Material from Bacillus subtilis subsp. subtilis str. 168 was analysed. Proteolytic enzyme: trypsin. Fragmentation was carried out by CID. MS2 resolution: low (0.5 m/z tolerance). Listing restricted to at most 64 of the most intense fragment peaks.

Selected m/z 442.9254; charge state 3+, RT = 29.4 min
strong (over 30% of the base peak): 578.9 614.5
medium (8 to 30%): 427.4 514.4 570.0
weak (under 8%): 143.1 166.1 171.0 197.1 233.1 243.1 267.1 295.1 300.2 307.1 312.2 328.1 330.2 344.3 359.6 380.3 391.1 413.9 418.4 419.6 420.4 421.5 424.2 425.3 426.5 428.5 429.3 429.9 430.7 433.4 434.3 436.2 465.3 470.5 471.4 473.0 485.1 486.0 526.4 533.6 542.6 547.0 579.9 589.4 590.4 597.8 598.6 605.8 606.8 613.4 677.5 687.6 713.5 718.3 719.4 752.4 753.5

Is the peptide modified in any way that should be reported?
None.

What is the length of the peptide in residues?
Its length is 13 residues.

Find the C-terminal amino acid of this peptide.
It is serine (S).

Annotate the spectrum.
143.1 -> a2, 171.0 -> b2, 344.3 -> y6^2+, 429.3 -> y8^2+, 486.0 -> y9^2+, 514.4 -> y10^2+, 570.0 -> y11-H2O^2+, 578.9 -> y11^2+, 614.5 -> y12^2+

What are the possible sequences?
{"VAEGLGLPIKKDS": "high"}